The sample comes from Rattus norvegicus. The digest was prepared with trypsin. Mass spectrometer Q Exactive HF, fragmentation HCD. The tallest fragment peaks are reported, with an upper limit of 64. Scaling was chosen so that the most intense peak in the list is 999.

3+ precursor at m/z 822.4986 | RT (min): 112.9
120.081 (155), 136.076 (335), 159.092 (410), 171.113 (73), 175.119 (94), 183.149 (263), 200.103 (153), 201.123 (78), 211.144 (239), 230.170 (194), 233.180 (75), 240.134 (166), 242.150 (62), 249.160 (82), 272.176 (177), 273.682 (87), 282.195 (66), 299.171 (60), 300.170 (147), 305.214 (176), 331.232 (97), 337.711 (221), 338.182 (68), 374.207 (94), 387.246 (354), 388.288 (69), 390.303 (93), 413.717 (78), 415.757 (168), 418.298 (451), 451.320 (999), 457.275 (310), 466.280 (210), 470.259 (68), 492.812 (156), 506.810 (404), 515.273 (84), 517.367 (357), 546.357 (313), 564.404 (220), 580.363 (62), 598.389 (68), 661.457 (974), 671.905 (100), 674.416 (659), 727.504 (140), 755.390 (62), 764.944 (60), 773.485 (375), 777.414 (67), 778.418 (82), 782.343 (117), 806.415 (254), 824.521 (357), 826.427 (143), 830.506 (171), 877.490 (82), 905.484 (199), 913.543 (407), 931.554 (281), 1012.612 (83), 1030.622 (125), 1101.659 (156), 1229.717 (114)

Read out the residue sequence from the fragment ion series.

Precursor m/z = 822.4986, charge = 3+, neutral mass = 2464.474 Da.

y ladder, starting at 19.018 for water plus a proton, read from the C-terminus:
y1 451.320: +432.302 = K(+304.21)
y2 564.404: +113.084 = L/I
y3 661.457: +97.053 = P
y4 824.521: +163.064 = Y
MH+ - last y ion: 1640.96 = a gap (residues unknown)

From a start of one proton (1.007), the b ions read from the N-terminal end:
b1 418.298: +417.291 = L/I with the terminal +304.21
b2 546.357: +128.059 = Q
b3 674.416: +128.059 = Q
b4 773.485: +99.069 = V
b5 830.506: +57.021 = G
b6 931.554: +101.048 = T
b7 1030.622: +99.068 = V
b8 1101.659: +71.037 = A
b9 1229.717: +128.058 = Q

Between the cleavages of b 1229.717 and y 824.521, by the precursor mass: 412.25 = a gap (residues unknown)

Result: [TMTpro]-LQQVGTVAQ{412.25}YPLK[TMTpro], incomplete where a mass is shown. Any L could be I.

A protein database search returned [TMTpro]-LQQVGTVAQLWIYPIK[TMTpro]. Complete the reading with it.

The gap of 412.25 is LWI, calculated 412.247.
The whole peptide comes to 2464.470 Da, against 2464.474 measured.

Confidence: 99%
Peaks accounted for: 451.320 (y_1) | 661.457 (y_3) | 674.416 (b_3) | 418.298 (b_1) | 159.092 (W immonium) | 913.543 (b_6-18) | 773.485 (b_4) | 824.521 (y_4) | 136.076 (Y immonium) | 546.357 (b_2) | 931.554 (b_6) | 183.149 (internal-PI-28) | 211.144 (internal-PI) | 564.404 (y_2) | 272.176 (internal-LW-28) | 305.214 (tag ion) | 830.506 (b_5) | 1101.659 (b_8) | 200.103 (internal-AQ) | 300.170 (internal-LW) | 1030.622 (b_7) | 1229.717 (b_9) | 331.232 (y_3^2) | 374.207 (internal-IYP) | 390.303 (a_1) | 1012.612 (b_7-18) | 201.123 (internal-TV) | 171.113 (internal-VA) | 242.150 (internal-QL) | 299.171 (internal-VAQ)